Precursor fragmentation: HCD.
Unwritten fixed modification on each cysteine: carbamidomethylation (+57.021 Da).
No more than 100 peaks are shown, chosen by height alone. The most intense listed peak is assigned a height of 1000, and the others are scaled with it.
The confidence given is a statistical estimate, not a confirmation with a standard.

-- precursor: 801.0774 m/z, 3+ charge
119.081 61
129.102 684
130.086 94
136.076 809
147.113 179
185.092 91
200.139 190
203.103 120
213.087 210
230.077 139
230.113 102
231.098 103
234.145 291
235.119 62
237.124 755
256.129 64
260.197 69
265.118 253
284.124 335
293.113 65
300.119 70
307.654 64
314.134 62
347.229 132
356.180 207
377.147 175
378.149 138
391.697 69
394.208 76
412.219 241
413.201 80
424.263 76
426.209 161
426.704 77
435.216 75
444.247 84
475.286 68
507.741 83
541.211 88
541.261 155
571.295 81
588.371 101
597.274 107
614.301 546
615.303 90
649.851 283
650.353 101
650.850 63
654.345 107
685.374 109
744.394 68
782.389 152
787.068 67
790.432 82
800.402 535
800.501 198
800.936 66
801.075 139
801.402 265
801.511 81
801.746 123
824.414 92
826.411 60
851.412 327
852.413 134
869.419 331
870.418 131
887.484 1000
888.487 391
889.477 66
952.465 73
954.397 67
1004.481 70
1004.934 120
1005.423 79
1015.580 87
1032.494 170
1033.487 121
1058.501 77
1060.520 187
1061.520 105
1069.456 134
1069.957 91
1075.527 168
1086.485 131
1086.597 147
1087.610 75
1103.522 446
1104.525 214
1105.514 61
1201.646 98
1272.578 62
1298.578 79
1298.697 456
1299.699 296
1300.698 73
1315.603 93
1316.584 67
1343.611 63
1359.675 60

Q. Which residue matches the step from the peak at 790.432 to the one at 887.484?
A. The gap equals 97.052 and corresponds to proline (P), which has a residue mass of 97.053.

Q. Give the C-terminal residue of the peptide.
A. Lysine, K.

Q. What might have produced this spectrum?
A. RGRQ[Deamidated]DPASYAPDAKPSDLQLSK [95%]

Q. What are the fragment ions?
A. 129.102 [y1-H2O]; 130.086 [y1-NH3]; 136.076 [immonium Y]; 147.113 [y1]; 185.092 [int. PS]; 200.139 [int. AK]; 213.087 [int. DP]; 234.145 [y2]; 256.129 [int. PAS]; 284.124 [int. DPA]; 300.119 [int. PSD]; 307.654 [b5^2]; 347.229 [y3]; 356.180 [b6^2]; 391.697 [b7^2]; 412.219 [int. PDAK]; 413.201 [int. PSDL]; 426.209 [b8-H2O^2]; 426.704 [b8-NH3^2]; 435.216 [b8^2]; 444.247 [y8^2]; 475.286 [y4]; 507.741 [b9-H2O^2]; 541.261 [int. PSDLQ]; 588.371 [y5]; 597.274 [b5-NH3]; 614.301 [b5]; 615.303 [b5 13C]; 649.851 [y12^2]; 650.353 [y12^2 13C]; 650.850 [y12^2 13C2]; 654.345 [int. PSDLQL]; 685.374 [y13^2]; 782.389 [b7]; 790.432 [y7]; 801.075 [precursor^3]; 801.402 [precursor^3 13C]; 851.412 [b8-H2O]; 852.413 [b8-H2O 13C]; 869.419 [b8]; 870.418 [b8 13C]; 887.484 [y8]; 888.487 [y8 13C]; 1015.580 [y9]; 1032.494 [b9]; 1075.527 [b20-H2O^2]; 1103.522 [b10]; 1104.525 [b10 13C]; 1201.646 [y11]; 1298.578 [b12-NH3]; 1298.697 [y12]; 1299.699 [y12 13C]; 1300.698 [y12 13C2]; 1315.603 [b12]

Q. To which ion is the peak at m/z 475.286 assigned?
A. The peak at m/z 475.286 belongs to y4, i.e. the last 4 residues (QLSK), charge 1+.

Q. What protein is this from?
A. Membrane protein MLC1 (MLC1, Q15049), residues 20 to 41.

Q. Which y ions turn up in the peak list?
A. y1, y2, y3, y4, y5, y7, y8, y9, y11, y12 and y13.